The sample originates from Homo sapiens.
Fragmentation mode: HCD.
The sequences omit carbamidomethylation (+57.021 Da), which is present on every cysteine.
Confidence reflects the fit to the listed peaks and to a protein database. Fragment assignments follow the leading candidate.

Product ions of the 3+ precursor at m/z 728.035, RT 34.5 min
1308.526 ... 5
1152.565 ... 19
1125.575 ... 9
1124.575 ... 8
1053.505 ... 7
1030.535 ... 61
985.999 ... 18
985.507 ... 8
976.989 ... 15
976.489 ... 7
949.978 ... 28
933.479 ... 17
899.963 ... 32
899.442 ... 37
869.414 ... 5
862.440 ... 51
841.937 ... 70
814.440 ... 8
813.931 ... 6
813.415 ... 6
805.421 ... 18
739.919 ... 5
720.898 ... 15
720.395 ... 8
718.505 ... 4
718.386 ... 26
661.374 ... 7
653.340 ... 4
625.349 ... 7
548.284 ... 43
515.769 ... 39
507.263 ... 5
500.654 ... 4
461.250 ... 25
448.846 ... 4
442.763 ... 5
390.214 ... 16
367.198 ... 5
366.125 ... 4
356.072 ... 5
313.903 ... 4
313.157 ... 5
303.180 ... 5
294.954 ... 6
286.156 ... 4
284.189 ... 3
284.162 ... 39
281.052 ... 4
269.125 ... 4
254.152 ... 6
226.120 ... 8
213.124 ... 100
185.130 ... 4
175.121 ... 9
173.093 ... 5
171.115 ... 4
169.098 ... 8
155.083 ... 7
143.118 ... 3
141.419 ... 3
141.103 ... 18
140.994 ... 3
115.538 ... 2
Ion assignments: 175.121: y_1 +R; 303.180: y_2 +Q; 390.214: y_3 +S; 461.250: y_4 +A; 548.284: y_5 +S; 661.374: y_6 +L; 718.386: y_7 +G; 805.421: y_8 +S; 862.440: y_9 +G; 933.479: y_10 +A; 1030.535: y_11 +P; 515.769: y_11++; 720.395: y_15++; 813.415: y_17++ +GE; 841.937: y_18++ +G; 899.442: y_19++ +D; 949.978: y_20++ +T; 985.507: y_21++ +A; 213.124: b_2 +[+42.0106]-AV; 284.162: b_3 +A; 1053.505: b_11; 1152.565: b_12 +V; 286.156: y_2-NH3; 507.263: y_11-NH3++; 976.489: y_21-H2O++; 976.989: y_21-NH3++; 367.198: b_4-H2O; 185.130: a_2; 1124.575: a_12; 141.103: int PA-CO; 143.118: int VA-CO; 155.083: int PG; 169.098: int PA; 171.115: int VA; 173.093: int AT; 226.120: int PAG; 254.152: int PGV; 1125.575: a_12 isotope
First choice: [+42.0106]-AVATDGGERPGVPAGSGLSASQR
Chance of being right: 99%
Modifications: acetylation on the N-terminus | Calculated mass: 2181.0774 Da | Matched intensity: 82% | Cleavages seen: 18 of 22 | Source protein: Guided entry of tail-anchored proteins factor CAMLG (CAMLG, P49069) | Location: 5-27 | Protein's organism: Homo sapiens | Measured neutral mass: 2181.083 Da